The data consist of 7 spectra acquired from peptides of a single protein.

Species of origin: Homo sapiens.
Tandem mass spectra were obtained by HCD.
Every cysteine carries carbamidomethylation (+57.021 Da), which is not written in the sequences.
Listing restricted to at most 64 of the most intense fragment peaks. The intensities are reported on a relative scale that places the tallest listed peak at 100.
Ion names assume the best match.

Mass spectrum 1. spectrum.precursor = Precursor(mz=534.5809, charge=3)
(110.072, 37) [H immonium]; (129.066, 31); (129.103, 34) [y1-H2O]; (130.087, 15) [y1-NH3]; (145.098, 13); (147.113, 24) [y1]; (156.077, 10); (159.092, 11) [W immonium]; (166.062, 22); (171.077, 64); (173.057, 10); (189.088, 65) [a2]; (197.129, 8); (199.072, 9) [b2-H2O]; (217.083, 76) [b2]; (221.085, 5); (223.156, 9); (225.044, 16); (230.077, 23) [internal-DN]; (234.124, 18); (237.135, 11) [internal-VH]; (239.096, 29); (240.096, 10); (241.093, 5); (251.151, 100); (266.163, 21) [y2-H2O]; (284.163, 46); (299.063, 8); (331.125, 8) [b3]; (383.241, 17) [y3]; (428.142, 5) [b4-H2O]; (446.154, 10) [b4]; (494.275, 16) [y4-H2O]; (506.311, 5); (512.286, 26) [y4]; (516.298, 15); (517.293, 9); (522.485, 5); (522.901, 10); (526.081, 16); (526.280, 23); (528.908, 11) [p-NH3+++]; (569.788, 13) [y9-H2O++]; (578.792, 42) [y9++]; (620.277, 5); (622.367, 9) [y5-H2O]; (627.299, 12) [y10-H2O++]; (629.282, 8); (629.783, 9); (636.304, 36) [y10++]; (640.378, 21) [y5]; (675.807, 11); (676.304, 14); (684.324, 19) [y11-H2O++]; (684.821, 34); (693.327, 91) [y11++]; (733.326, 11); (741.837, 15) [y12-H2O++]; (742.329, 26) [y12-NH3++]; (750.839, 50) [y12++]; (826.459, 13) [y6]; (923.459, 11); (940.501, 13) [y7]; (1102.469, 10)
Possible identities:
1. TDNDSENWKEVHK, 99%

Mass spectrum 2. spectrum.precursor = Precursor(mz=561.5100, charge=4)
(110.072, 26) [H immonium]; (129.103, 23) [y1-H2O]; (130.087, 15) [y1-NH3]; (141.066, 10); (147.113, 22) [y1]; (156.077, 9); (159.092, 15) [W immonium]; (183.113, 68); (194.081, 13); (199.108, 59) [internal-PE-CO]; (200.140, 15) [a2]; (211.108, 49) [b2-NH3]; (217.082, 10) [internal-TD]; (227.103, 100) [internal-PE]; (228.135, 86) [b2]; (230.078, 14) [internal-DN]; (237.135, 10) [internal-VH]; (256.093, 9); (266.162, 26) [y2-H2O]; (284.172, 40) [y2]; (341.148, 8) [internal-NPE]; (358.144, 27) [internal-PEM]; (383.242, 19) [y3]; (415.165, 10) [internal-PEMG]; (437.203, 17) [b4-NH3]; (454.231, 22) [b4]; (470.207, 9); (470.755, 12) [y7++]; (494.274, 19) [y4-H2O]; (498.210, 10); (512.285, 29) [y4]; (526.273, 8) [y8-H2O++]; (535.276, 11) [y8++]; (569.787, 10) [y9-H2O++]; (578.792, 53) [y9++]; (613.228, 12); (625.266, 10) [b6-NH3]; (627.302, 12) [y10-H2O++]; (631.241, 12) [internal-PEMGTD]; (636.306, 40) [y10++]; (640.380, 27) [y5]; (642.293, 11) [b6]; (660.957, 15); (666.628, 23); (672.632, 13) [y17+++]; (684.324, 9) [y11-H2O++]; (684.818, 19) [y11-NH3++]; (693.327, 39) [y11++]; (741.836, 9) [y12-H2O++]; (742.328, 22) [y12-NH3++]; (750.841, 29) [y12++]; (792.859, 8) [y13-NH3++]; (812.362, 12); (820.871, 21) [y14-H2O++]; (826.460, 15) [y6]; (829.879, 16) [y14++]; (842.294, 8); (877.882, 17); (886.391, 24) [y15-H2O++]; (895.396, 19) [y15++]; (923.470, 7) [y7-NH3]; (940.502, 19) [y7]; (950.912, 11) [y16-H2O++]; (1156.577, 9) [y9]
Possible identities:
1. LNPEMGTDNDSENWKEVHK, 99%

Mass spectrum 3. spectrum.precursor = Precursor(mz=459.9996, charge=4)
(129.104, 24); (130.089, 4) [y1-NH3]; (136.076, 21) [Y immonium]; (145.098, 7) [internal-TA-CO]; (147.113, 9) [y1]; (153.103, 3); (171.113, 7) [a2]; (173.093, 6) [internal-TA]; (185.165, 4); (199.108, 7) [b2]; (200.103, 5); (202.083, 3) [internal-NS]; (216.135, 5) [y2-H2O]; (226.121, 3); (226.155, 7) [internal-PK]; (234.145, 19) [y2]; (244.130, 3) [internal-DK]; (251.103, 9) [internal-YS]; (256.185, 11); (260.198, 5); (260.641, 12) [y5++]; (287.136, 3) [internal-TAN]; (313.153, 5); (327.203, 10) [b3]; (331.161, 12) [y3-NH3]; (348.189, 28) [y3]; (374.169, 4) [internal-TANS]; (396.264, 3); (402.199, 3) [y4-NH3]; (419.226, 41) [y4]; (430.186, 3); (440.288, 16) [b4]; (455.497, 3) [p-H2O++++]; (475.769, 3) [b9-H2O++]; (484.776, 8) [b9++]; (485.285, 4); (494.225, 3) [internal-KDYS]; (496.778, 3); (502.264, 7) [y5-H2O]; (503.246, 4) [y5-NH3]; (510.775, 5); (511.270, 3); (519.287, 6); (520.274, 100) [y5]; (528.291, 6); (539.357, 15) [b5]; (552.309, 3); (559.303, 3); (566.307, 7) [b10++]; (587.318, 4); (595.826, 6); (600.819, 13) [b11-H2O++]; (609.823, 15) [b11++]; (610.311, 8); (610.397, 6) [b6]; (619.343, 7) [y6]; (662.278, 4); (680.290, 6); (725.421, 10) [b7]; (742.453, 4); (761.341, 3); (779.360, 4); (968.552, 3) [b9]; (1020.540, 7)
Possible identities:
1. TPKIVADKDYSVTANSK, 99%

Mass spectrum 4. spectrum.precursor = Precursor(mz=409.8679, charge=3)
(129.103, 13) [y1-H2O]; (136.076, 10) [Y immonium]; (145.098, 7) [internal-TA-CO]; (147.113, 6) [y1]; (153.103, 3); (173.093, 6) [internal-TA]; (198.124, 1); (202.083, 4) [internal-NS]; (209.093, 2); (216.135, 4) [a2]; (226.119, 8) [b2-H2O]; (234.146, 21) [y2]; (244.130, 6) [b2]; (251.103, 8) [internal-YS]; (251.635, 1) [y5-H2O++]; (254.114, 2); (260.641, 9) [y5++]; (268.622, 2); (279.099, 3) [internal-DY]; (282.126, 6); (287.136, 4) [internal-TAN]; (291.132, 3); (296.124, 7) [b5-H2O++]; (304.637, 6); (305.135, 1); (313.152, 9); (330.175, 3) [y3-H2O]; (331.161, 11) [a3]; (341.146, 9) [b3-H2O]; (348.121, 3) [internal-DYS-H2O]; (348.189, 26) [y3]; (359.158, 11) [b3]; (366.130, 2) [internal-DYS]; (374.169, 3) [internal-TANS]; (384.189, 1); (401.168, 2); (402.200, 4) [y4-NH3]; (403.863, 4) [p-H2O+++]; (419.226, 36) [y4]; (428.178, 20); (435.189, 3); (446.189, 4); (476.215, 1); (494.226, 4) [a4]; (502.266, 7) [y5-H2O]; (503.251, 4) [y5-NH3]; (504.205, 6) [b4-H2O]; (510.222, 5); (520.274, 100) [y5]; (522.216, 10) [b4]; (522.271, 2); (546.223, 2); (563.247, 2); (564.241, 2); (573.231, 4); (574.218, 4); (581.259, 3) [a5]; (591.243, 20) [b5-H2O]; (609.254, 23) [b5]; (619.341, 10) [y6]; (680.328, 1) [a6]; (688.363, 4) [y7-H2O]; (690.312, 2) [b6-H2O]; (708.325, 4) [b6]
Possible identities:
1. DKDYSVTANSK, 99%

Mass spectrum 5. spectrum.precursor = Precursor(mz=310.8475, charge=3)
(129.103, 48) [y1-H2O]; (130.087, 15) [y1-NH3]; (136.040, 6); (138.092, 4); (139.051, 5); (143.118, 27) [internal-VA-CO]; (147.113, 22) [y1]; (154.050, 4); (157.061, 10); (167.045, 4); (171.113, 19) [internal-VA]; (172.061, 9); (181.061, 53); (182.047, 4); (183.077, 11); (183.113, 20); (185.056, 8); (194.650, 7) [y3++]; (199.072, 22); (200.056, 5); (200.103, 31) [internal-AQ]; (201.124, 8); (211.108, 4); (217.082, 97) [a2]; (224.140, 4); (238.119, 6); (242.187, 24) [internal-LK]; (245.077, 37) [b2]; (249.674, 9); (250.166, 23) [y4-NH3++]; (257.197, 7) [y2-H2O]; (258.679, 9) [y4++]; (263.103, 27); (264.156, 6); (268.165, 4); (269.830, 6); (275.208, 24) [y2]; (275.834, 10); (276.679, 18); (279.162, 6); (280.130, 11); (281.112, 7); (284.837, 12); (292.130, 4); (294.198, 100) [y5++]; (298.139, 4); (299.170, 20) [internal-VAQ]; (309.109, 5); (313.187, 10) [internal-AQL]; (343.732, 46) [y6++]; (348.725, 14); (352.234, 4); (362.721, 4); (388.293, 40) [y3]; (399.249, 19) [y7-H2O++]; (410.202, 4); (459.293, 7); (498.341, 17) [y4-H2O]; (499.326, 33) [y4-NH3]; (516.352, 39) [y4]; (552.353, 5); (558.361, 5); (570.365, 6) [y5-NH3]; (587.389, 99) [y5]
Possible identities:
1. DEVAQLKK, 99%

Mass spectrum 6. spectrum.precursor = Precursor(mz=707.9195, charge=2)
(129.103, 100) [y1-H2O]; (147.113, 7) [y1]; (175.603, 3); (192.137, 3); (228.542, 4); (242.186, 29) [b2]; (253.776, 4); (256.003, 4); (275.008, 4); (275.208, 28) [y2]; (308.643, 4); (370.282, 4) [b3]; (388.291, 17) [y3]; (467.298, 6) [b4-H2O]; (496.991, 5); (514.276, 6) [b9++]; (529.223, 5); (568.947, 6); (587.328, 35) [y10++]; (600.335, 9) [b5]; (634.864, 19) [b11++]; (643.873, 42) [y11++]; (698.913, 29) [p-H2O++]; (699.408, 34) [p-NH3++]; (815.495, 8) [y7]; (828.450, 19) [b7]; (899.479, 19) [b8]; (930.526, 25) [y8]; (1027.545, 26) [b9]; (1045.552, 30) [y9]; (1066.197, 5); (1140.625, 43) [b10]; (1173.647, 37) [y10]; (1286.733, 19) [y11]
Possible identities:
1. KLKDDEVAQLKK, 99%

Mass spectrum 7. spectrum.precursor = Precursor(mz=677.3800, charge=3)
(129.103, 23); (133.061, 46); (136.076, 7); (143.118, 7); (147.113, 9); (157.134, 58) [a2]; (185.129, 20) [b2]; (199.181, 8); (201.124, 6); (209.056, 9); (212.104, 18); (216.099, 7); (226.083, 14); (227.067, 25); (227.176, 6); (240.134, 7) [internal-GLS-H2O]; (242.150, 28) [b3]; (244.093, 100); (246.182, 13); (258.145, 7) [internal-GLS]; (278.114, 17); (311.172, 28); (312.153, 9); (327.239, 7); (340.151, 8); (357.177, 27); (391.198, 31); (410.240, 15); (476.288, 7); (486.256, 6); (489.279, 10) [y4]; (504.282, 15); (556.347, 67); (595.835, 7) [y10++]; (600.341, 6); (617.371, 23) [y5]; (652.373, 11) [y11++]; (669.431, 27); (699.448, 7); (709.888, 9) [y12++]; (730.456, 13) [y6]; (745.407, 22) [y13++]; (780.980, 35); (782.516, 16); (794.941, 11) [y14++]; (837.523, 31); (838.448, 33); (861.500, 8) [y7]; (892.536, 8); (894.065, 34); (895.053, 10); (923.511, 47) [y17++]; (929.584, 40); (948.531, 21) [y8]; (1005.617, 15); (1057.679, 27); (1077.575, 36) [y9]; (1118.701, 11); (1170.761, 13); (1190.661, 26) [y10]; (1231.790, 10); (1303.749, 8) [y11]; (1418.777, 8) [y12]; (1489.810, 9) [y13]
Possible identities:
1. AIGLSVADLIESMLKNLSR, 90%

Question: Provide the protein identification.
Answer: L-lactate dehydrogenase B chain (LDHB, P07195).

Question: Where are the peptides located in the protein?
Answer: TPKIVADKDYSVTANSK (75-91), DKDYSVTANSK (81-91), LNPEMGTDNDSENWKEVHK (215-233), TDNDSENWKEVHK (221-233), AIGLSVADLIESMLKNLSR (252-270), KLKDDEVAQLKK (308-319), DEVAQLKK (312-319).

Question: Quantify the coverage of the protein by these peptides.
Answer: 67 of its 334 residues (20%).